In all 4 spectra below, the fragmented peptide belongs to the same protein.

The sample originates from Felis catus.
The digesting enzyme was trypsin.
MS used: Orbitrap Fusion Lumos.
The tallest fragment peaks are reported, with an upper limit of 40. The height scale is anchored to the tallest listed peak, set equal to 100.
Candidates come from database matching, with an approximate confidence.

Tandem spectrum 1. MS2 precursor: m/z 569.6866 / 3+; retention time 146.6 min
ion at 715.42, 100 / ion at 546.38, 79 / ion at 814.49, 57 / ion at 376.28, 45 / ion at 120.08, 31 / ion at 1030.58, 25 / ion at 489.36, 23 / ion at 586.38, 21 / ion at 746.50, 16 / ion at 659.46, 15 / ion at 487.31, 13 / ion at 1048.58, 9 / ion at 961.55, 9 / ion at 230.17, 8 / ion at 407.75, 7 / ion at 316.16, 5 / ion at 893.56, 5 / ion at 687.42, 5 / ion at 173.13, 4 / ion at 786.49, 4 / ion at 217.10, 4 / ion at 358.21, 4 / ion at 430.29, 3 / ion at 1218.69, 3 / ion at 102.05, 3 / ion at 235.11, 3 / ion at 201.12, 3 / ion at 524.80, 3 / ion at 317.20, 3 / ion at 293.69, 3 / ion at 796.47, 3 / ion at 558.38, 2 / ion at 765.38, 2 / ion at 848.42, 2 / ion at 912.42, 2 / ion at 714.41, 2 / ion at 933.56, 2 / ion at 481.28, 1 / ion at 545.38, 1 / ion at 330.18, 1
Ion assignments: 376.28 [y1], 489.36 [y2], 546.38 [y3], 659.46 [y4], 746.50 [y5], 893.56 [y6], 317.20 [b1], 430.29 [b2], 487.31 [b3], 586.38 [b4], 715.42 [b5], 814.49 [b6], 961.55 [b7], 1048.58 [b8], 1218.69 [b10], 796.47 [b6-H2O], 1030.58 [b8-H2O], 558.38 [a4], 687.42 [a5], 786.49 [a6], 933.56 [a7], 173.13 [internal-SL-CO], 201.12 [internal-SL], 217.10 [internal-FS-H2O], 235.11 [internal-FS], 102.05 [imm(E)], 120.08 [imm(F)], 230.17 [tag ion]
Best hit: (tmt)-SIGVEVFSLGIK(tmt) [secure]

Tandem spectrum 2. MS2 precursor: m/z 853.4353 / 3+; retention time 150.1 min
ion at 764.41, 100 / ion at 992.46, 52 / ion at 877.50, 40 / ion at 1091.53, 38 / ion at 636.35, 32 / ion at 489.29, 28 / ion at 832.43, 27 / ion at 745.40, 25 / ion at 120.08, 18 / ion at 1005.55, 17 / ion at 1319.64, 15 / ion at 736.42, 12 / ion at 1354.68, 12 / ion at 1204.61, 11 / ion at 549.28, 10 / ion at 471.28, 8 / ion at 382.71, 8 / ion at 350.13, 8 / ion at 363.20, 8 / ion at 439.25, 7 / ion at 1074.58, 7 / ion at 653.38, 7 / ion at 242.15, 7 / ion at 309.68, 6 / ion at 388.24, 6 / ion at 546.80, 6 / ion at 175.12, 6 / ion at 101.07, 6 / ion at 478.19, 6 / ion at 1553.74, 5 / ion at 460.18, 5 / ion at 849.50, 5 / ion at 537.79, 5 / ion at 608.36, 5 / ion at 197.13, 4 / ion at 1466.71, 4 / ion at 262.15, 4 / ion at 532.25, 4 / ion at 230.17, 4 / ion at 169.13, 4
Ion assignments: 175.12 [y1], 262.15 [y2], 363.20 [y3], 549.28 [y4], 745.40 [y6], 832.43 [y7], 992.46 [y8], 1091.53 [y9], 1204.61 [y10], 1319.64 [y11], 1466.71 [y12], 1553.74 [y13], 388.24 [b2], 489.29 [b3], 636.35 [b4], 764.41 [b5], 877.50 [b6], 1005.55 [b7], 1354.68 [b10], 532.25 [y4-NH3], 471.28 [b3-H2O], 1074.58 [b8-H2O], 608.36 [a4], 736.42 [a5], 849.50 [a6], 169.13 [internal-PV-CO], 197.13 [internal-PV], 242.15 [internal-QI], 350.13 [internal-SFD], 478.19 [internal-QSFD], 101.07 [imm(Q)], 120.08 [imm(F)], 230.17 [tag ion]
Best hit: (tmt)-SATFQIQSFDIVC(cam)SPVWTSR [secure]

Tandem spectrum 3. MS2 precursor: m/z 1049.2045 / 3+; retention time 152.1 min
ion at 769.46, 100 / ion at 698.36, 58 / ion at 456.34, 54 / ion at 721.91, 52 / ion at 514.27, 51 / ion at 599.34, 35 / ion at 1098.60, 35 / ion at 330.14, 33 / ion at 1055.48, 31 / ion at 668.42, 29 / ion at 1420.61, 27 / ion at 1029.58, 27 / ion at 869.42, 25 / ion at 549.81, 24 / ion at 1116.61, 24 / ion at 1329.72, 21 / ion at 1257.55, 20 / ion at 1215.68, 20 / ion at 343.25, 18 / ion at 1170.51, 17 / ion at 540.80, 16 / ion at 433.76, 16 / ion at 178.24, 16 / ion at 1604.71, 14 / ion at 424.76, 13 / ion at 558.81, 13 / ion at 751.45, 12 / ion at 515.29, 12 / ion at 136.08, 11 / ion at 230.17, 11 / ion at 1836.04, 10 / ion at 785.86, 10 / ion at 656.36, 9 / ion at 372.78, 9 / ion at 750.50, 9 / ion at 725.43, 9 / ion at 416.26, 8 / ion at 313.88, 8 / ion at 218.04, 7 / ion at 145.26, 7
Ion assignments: 514.27 [y5], 698.36 [y7], 869.42 [y9], 1055.48 [y11], 1170.51 [y12], 1257.55 [y13], 1420.61 [y14], 1604.71 [y16], 343.25 [b1], 456.34 [b2], 668.42 [b4], 769.46 [b5], 1029.58 [b7], 1116.61 [b8], 1215.68 [b9], 1329.72 [b10], 751.45 [b5-H2O], 1098.60 [b8-H2O], 136.08 [imm(Y)], 230.17 [tag ion]
Best hit: (tmt)-LIPDTPYSVNIVALYSDGEGNPSPGQGR [secure]

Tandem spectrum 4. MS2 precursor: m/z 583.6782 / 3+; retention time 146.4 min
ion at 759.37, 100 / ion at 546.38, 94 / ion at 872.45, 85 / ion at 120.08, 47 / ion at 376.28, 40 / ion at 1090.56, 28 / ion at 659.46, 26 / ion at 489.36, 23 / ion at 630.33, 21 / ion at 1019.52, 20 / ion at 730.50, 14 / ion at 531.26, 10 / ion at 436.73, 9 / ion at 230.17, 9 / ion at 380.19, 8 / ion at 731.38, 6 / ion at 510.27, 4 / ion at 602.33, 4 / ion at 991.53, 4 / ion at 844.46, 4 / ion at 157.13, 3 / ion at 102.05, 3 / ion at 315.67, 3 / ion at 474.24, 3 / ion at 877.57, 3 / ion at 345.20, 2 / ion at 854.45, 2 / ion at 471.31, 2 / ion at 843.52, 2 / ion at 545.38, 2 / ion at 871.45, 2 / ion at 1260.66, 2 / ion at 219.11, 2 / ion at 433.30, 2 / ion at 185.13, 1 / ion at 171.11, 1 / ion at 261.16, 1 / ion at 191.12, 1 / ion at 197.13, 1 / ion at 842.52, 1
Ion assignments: 376.28 [y1], 489.36 [y2], 546.38 [y3], 659.46 [y4], 730.50 [y5], 877.57 [y6], 345.20 [b1], 474.24 [b2], 531.26 [b3], 630.33 [b4], 759.37 [b5], 872.45 [b6], 1019.52 [b7], 1090.56 [b8], 1260.66 [b10], 854.45 [b6-H2O], 602.33 [a4], 731.38 [a5], 844.46 [a6], 991.53 [a7], 157.13 [internal-AI-CO], 171.11 [internal-IG], 185.13 [internal-AI], 191.12 [internal-FA-CO], 219.11 [internal-FA], 261.16 [internal-LF], 102.05 [imm(E)], 120.08 [imm(F)], 230.17 [tag ion]
Best hit: (tmt)-DEGVELFAIGIK(tmt) [secure]

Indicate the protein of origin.
Collagen type XII alpha 1 chain (COL12A1, A0ABI7XGY5).